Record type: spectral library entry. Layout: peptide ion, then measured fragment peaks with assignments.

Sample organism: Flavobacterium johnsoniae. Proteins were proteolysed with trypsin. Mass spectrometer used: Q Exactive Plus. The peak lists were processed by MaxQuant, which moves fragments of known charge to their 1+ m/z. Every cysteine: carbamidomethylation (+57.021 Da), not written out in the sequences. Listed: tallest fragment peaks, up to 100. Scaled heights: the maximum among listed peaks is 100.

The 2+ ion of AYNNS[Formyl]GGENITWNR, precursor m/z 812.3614
120.081 11
129.102 39
136.076 61 immonium Y
207.113 46 a2
212.067 12
229.093 25 internal NN
229.117 30
235.107 46 b2
258.270 10
274.101 13
289.161 42 y2
349.065 12
469.717 12
474.111 13
475.243 49 y3
511.292 13
571.230 12
576.288 100 y4
698.291 12
741.234 13
763.401 16
803.395 37
1046.507 79 y9
1161.529 52 y10
1275.593 25 y11
1372.603 26 y12-NH3
1389.625 23 y12
1397.594 17
Posterior probability: 0.90